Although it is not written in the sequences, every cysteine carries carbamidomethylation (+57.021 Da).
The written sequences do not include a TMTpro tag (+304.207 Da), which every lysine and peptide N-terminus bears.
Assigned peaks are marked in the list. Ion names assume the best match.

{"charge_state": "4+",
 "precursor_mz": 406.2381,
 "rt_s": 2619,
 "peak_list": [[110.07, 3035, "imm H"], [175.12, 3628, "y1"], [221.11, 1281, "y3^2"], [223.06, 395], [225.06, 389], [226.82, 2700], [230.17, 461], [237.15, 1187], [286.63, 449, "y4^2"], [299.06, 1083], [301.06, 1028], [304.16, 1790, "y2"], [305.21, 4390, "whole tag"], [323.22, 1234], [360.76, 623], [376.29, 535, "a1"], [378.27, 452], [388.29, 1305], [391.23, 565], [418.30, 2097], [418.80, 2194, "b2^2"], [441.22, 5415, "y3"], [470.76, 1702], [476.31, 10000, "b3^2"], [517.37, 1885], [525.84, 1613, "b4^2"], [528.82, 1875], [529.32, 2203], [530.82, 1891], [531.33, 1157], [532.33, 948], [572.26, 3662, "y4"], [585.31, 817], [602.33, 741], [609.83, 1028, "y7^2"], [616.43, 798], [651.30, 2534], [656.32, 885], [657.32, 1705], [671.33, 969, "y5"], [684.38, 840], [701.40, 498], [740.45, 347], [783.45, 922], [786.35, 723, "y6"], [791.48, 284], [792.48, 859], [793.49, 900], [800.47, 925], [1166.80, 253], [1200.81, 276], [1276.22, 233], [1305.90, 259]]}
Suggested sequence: VKDVMHER
Reliability: confident, 99%
Other possibilities: none in contention
Mass error: -2.1 ppm
Share of listed intensity explained: 51%
Backbone bonds with an ion: 7 of 7
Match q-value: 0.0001
Source protein: Putative inosine-5'-monophosphate dehydrogenase protein (Bd2883, Q6MJ98)

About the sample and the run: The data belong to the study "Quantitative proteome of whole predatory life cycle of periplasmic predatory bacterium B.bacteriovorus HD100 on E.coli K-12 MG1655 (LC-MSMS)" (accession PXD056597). The origin of the sample is Bdellovibrio bacteriovorus HD100. Conditions of this sample: strain: HD100 and K-12 MG1655; material: cell pellet; genotype: wild type; medium: Ca/HEPES buffer. The digestion used trypsin. Acquisition instrument: Orbitrap Fusion Lumos.